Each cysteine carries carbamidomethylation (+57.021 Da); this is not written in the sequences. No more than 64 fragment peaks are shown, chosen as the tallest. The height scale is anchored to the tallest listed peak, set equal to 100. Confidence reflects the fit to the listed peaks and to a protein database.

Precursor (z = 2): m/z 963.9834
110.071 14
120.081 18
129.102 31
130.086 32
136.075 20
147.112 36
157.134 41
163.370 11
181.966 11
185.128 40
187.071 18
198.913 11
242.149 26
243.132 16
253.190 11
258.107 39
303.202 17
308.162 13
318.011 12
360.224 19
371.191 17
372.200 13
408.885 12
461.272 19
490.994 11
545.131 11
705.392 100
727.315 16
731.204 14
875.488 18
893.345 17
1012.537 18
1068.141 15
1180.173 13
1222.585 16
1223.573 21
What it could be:
1. ALGEALDMNHGLPFTGGVK: 99%
Modified residues: none
Elemental formula: C85H135N23O26S
Calculated mass: 1925.9669 Da
Bond coverage: 9 of 18
Precursor neutral mass: 1925.952 Da
Fragment ions:
| m/z | ion |
|---|---|
| 110.071 | immonium H |
| 120.081 | immonium F |
| 129.102 | y1-H2O |
| 130.086 | y1-NH3 |
| 147.112 | y1 |
| 157.134 | a2 |
| 185.128 | b2 |
| 187.071 | int GE |
| 242.149 | b3 |
| 258.107 | int GEA |
| 303.202 | y3 |
| 360.224 | y4 |
| 371.191 | b4 |
| 461.272 | y5 |
| 705.392 | y7 |
| 875.488 | y9 |
| 1222.585 | b12 |

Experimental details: The sample was digested using trypsin. The measurements used Q Exactive as the mass spectrometer and HCD for fragmentation.